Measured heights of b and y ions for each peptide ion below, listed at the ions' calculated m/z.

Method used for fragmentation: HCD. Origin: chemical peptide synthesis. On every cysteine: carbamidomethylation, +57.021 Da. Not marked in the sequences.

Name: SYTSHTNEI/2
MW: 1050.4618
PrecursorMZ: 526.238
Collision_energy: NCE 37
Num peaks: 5
132.102 100 y1
251.103 53 b2
613.294 29 y5
791.332 28 b7
801.374 34 y7

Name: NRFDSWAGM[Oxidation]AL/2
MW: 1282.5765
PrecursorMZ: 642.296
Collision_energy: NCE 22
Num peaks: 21
132.102 7 y1
203.139 41 y2
271.151 7 b2
350.174 11 y3
407.196 26 y4
418.220 3 b3
439.201 1 b7++
467.712 18 b8++
478.233 21 y5
533.247 13 b4
541.230 100 b9++
576.748 87 b10++
620.279 11 b5
664.312 6 y6
751.344 5 y7
806.358 40 b6
877.395 63 b7
934.417 34 b8
1013.440 5 y9
1081.452 53 b9
1152.489 14 b10

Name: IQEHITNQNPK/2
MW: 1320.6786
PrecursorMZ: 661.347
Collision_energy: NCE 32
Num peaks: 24
147.113 6 y1
242.150 43 b2
244.166 77 y2
358.208 14 y3
371.193 16 b3
418.717 1 b7++
476.254 48 y8++
482.746 4 b8++
486.267 8 y4
508.251 47 b4
539.767 4 b9++
540.775 32 y9++
600.310 18 y5
604.805 26 y10++
621.336 30 b5
701.358 100 y6
722.383 9 b6
814.442 62 y7
836.426 6 b7
951.501 45 y8
964.485 15 b8
1078.528 32 b9
1080.543 52 y9
1208.602 2 y10

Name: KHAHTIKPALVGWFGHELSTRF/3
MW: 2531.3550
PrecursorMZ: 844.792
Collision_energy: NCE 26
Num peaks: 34
166.086 11 y1
266.161 29 b2
337.198 42 b3
445.230 27 y7++
473.741 21 y8++
474.257 40 b4
492.791 9 b9++
510.267 17 y4
547.275 30 y9++
549.333 38 b10++
598.867 73 b11++
623.351 100 y5
627.378 26 b12++
668.825 34 y11++
688.389 38 b6
718.359 16 y12++
720.417 93 b13++
752.394 31 y6
774.902 12 y13++
793.951 41 b14++
816.484 26 b7
822.462 23 b15++
858.946 45 y15++
889.453 18 y7
890.992 24 b16++
922.994 22 y16++
946.474 89 y8
955.513 18 b17++
979.536 24 y17++
1030.060 30 y18++
1093.542 60 y9
1098.589 55 y19++
1134.108 61 y20++
1336.643 29 y11

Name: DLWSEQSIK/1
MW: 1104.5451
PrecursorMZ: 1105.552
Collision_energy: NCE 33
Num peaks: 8
147.113 81 y1
229.118 54 b2
347.229 100 y3
415.198 78 b3
475.287 91 y4
502.230 60 b4
604.330 43 y5
691.362 68 y6

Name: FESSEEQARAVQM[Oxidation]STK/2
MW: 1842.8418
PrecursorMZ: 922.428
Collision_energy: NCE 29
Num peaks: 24
147.113 29 y1
248.160 50 y2
277.118 53 b2
335.193 61 y3
364.150 16 b3
482.228 35 y4
580.225 14 b5
610.286 31 y5
632.819 12 y11++
709.355 18 y6
740.857 19 y13++
755.336 23 b13++
780.392 16 y7
784.373 100 y14++
848.894 20 y15++
849.375 21 b15++
936.493 17 y8
1007.530 15 y9
1064.464 24 b9
1234.570 98 b11
1264.631 14 y11
1362.628 74 b12
1509.664 28 b13
1596.696 11 b14

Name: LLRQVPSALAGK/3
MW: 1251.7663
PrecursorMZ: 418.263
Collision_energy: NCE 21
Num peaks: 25
147.113 1 y1
194.631 1 y4++
204.134 4 y2
227.175 3 b2
230.150 1 y5++
256.171 10 b4++
275.171 8 y3
305.705 20 b5++
322.192 77 y7++
354.232 8 b6++
371.727 1 y8++
383.277 1 b3
388.255 11 y4
397.748 4 b7++
433.266 3 b8++
459.293 12 y5
489.808 1 b9++
511.335 24 b4
513.806 12 y10++
546.325 30 y6
570.348 11 y11++
610.404 57 b5
643.377 100 y7
794.488 2 b7
865.525 3 b8

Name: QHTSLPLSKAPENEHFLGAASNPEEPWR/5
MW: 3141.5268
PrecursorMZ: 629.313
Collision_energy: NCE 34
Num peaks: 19
175.119 42 y1
229.629 13 y3++
266.125 21 b2
332.674 3 b6++
361.198 6 y2
367.172 3 b3
407.198 87 y6++
454.204 4 b4
458.251 100 y3
557.281 8 b15+++
567.289 13 b5
587.294 81 y4
606.304 7 b16+++
643.999 3 b17+++
663.006 4 b18+++
710.364 3 b20+++
716.336 46 y5
813.389 55 y6
864.457 4 b8

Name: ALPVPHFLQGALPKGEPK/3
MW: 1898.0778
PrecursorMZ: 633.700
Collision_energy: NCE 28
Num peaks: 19
147.113 8 y1
185.128 17 b2
187.108 4 y3++
244.166 20 y2
282.181 12 b3
328.192 4 y6++
381.250 3 b4
430.230 3 y4
448.764 3 y9++
642.869 5 y12++
655.377 13 y6
711.399 7 y13++
759.925 100 y14++
809.459 8 y15++
857.986 60 y16++
896.520 6 y9
1024.579 3 y10
1060.594 4 b10
1137.663 3 y11

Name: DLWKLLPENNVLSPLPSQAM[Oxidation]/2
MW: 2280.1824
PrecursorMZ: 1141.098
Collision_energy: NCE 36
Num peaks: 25
166.053 11 y1
229.118 2 b2
237.090 11 y2
365.149 6 y3
415.198 11 b3
452.181 4 y4
543.293 7 b4
549.234 100 y5
612.325 2 b10++
656.377 26 b5
661.859 1 b11++
662.318 4 y6
759.371 23 y7
769.461 25 b6
810.443 1 b14++
846.403 15 y8
866.513 2 b7
959.487 2 y9
995.556 1 b8
1109.599 1 b9
1172.598 2 y11
1223.642 1 b10
1322.710 2 b11
1435.794 1 b12
1512.736 1 y14

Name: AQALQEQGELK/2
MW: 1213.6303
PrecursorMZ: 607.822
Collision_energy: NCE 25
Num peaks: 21
147.113 13 y1
200.103 65 b2
260.197 16 y2
271.140 48 b3
384.224 12 b4
389.239 1 y3
416.214 2 y7++
446.261 10 y4
472.756 2 y8++
508.275 5 y9++
512.283 4 b5
572.304 5 y10++
574.320 8 y5
641.325 3 b6
703.362 24 y6
769.384 2 b7
831.421 44 y7
944.505 45 y8
955.448 2 b9
1015.542 100 y9
1068.532 1 b10

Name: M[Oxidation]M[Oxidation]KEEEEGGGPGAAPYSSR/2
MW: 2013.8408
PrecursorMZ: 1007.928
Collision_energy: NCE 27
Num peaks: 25
175.119 9 y1
295.078 16 b2
349.183 13 y3
423.173 10 b3
552.216 13 b4
609.299 100 y5
680.336 55 y6
681.258 11 b5
751.373 11 y7
810.301 14 b6
860.892 52 y17++
905.448 50 y9
934.410 6 y18++
939.343 21 b7
962.469 45 y10
1019.490 27 y11
1053.386 8 b9
1076.512 80 y12
1205.555 32 y13
1334.597 39 y14
1335.519 16 b13
1406.556 26 b14
1463.640 38 y15
1592.682 41 y16
1720.777 18 y17

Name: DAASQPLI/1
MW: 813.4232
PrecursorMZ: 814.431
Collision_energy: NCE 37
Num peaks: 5
187.071 100 b2
245.186 26 y2
258.108 51 b3
342.239 37 y3
345.140 17 b4